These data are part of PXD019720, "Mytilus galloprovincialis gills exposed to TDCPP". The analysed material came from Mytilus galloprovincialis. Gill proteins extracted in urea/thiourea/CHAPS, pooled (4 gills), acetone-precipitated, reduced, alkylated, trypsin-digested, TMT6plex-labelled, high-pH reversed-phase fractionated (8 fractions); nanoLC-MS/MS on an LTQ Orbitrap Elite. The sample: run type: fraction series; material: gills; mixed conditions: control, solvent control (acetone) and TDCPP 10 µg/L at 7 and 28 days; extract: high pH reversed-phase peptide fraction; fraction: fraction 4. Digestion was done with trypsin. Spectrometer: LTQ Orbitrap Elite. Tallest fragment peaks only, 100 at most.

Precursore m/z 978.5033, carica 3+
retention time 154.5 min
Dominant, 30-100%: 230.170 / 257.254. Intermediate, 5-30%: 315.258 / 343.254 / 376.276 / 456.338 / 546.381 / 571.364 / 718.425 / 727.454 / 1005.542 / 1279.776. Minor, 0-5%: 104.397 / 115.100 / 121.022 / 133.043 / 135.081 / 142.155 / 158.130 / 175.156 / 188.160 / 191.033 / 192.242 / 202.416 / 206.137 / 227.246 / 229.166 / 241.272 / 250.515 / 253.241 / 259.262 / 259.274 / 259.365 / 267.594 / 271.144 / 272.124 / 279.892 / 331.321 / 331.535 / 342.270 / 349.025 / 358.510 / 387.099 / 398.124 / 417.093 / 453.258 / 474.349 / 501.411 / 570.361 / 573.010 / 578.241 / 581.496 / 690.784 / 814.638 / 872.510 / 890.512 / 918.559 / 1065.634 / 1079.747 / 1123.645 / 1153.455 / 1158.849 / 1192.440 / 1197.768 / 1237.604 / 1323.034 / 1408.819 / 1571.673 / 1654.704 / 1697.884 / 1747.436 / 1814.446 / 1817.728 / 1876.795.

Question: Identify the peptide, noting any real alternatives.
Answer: (tmt)-LLN(deam)GVYDC(cam)AC(cam)EEGFK(tmt)GDGIK(tmt) (confidence 99%)

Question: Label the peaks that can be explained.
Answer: y1 at 376.276, y3 at 546.381, y5 at 718.425, y8 at 1279.776, y9 at 1408.819, y11 at 1697.884, b1 at 343.254, b2 at 456.338, b3 at 571.364, b5 at 727.454, b6 at 890.512, b7 at 1005.542, b6-H2O at 872.510, a1 at 315.258, internal N(deam)GV at 272.124, immonium C(cam) at 133.043, whole tag at 230.170

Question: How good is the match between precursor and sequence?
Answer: Using the theoretical m/z of 978.5046, one obtains an error of -1.3 ppm.

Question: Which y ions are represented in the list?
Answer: y1, y3, y5, y8, y9 and y11.

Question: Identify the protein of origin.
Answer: Zonadhesin (MGAL_10B036615, A0A8B6D481), residues 1062 to 1081; number of other genes with the same peptide: 1.